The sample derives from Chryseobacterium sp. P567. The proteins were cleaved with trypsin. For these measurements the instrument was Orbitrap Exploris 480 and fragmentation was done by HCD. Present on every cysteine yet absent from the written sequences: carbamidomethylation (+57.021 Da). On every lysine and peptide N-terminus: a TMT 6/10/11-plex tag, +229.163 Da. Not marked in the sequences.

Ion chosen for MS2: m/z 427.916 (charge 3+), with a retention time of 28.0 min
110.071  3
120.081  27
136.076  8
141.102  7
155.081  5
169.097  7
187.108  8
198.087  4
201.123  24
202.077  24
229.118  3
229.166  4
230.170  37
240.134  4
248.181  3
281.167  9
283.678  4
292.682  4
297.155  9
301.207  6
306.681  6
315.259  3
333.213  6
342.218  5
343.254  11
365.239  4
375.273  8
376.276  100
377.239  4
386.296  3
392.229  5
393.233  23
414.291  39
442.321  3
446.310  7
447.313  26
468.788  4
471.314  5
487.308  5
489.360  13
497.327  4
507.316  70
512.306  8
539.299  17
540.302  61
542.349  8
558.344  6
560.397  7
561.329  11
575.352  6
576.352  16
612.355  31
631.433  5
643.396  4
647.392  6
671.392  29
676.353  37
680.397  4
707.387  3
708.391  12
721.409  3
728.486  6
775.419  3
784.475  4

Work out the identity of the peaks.
376.276 → y1 +K
507.316 → y2 +M
721.409 → y4 +DV
343.254 → b1 +L
414.291 → b2 +A
561.329 → b3 +M[Oxidation]
676.353 → b4 +D
775.419 → b5 +V
497.327 → b3-CH4SO
612.355 → b4-CH4SO
315.259 → a1
386.296 → a2
230.170 → whole tag

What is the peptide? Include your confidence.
{"LAM[Oxidation]DVMK": "99%"}

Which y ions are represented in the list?
y1, y2 and y4.

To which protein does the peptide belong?
Dipeptidyl-peptidase (EU348_18435, A0A411DRR5, Chryseobacterium indologenes), residues 298 to 304 (other genes whose proteins hold it: 3).

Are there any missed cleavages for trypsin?
No, none.

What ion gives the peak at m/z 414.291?
The signal at m/z 414.291 is annotated b2: the first 2 residues (LA), charge 1+.